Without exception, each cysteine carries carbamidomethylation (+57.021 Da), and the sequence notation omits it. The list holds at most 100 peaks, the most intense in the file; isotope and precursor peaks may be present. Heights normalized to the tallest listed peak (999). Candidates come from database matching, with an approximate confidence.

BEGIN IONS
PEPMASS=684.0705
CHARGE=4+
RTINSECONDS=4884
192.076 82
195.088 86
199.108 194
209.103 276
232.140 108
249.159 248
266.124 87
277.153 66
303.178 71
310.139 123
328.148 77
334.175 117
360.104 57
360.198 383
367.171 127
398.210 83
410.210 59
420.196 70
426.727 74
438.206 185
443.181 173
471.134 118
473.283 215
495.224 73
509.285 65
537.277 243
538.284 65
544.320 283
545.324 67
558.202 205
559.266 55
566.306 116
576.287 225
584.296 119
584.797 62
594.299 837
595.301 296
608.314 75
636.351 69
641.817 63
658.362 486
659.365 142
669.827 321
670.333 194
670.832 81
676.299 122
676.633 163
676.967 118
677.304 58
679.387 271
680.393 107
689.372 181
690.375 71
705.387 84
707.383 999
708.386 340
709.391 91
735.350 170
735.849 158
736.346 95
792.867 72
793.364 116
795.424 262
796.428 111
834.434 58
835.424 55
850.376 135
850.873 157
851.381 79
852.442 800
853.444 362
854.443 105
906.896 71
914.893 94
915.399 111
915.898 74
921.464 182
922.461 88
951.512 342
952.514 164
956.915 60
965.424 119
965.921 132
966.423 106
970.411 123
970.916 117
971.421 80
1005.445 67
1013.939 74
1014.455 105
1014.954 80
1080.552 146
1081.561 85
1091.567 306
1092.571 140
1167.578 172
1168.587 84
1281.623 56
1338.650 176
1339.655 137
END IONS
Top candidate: AHGTAVGLPTEDDMGNSEVGHNALGAGR (confidence 99%)
Modified residues: none | Elemental formula: C111H177N37O42S | Bonds covered: 25 of 27 | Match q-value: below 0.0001 | Precursor neutral mass: 2732.253 Da
Peaks accounted for:
195.09 HG internal
199.11 PT internal
209.10 b2
232.14 y2
266.12 b3
303.18 y3
310.14 PTE-H2O internal
328.15 PTE internal
360.10 EDD internal
360.20 y4
367.17 b4
398.21 y8(2+)
420.20 b5-H2O
426.73 y9(2+)
438.21 b5
473.28 y5
509.29 a6
537.28 b6
538.28 b6 M+1
544.32 y6
545.32 y6 M+1
558.20 PTEDD internal
566.31 a7
576.29 b7-H2O
584.30 y12(2+)
584.80 y12(2+) M+1
594.30 b7
595.30 b7 M+1
658.36 y7
659.37 y7 M+1
669.83 y14(2+)
670.33 y14(2+) M+1
670.83 y14(2+) M+2
676.30 y20(3+)
676.63 y20(3+) M+1
676.97 y20(3+) M+2
677.30 y20(3+) M+3
679.39 a8
680.39 a8 M+1
689.37 b8-H2O
690.38 b8-H2O M+1
707.38 b8
708.39 b8 M+1
709.39 b8 M+2
735.35 y15(2+)
735.85 y15(2+) M+1
736.35 y15(2+) M+2
792.87 y16(2+)
793.36 y16(2+) M+1
795.42 y8
796.43 y8 M+1
835.42 y9-NH3
850.38 y17(2+)
850.87 y17(2+) M+1
851.38 y17(2+) M+2
852.44 y9
853.44 y9 M+1
854.44 y9 M+2
914.89 y18(2+)
915.40 y18(2+) M+1
915.90 y18(2+) M+2
951.51 y10
952.51 y10 M+1
956.92 y19-NH3(2+)
965.42 y19(2+)
965.92 y19(2+) M+1
966.42 y19(2+) M+2
1005.45 y20-NH3(2+)
1013.94 y20(2+)
1080.55 y11
1081.56 y11 M+1
1167.58 y12
1168.59 y12 M+1
1281.62 y13
1338.65 y14
1339.66 y14 M+1

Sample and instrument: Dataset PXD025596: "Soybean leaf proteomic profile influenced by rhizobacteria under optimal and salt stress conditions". Derived from Glycine max. Experimental condition: material: leaf; setting: growth chamber, vermiculite; time: 28 days after planting. Proteolysis: trypsin. The spectra were recorded on Q Exactive HF.